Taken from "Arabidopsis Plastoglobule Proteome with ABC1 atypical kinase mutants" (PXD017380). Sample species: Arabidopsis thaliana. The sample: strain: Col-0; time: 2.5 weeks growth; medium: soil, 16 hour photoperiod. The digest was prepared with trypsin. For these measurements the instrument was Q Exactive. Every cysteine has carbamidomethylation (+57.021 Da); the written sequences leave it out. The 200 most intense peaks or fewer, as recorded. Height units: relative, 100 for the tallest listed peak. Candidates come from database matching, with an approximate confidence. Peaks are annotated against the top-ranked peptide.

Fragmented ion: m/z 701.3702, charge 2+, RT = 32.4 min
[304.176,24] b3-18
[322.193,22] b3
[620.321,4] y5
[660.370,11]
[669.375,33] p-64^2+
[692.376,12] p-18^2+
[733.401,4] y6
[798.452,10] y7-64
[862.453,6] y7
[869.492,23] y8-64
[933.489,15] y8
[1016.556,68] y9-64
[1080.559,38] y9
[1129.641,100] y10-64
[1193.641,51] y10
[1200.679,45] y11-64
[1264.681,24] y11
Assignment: HAIFAEIQLGM(ox)R 0.99
Chemical formula: C62H100N18O17S | Monoisotopic mass: 1400.7235 Da | Error: +1.7 ppm | Backbone bonds with an ion: 7 of 11 | Neutral mass: 1400.726 Da | Order not fixed by the main ion series: Q8-R12